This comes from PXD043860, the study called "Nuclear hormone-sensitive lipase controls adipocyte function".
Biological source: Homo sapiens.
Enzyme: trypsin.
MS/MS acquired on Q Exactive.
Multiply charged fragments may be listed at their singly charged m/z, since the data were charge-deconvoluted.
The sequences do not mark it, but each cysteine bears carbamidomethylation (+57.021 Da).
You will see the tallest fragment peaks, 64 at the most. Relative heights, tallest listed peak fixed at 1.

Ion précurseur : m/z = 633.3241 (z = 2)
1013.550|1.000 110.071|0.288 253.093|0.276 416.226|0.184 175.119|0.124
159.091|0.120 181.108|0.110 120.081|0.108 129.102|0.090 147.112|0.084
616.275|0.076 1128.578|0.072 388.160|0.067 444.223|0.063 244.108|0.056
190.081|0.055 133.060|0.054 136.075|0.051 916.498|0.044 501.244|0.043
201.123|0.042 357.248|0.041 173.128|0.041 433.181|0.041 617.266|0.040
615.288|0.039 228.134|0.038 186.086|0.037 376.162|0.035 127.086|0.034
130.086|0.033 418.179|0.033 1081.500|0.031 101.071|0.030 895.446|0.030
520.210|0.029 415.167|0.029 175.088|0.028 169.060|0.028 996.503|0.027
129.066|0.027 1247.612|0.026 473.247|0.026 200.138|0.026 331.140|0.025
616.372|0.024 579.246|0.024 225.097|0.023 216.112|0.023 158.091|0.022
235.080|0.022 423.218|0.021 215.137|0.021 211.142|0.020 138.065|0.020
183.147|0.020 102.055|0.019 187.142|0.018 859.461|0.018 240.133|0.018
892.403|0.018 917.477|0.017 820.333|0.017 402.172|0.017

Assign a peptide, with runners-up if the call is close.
{"HDPGGWTVIQR": "99%"}

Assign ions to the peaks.
101.071 imm(Q), 110.071 imm(H), 158.091 y(1)-NH3, 159.091 imm(W), 173.128 int TV-CO, 175.119 y(1), 201.123 int TV, 216.112 int GW-CO, 225.097 a(2), 235.080 b(2)-H2O, 244.108 int GW, 253.093 b(2), 376.162 b(7)++, 444.223 int GWTV, 616.372 y(5), 916.498 y(8), 1013.550 y(9), 1128.578 y(10)

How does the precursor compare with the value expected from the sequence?
That is an error of +1.9 ppm, since the calculated m/z is 633.3229.

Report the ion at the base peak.
The identity of the m/z 1013.550 peak is y(9): the last 9 residues (PGGWTVIQR), charge 1+.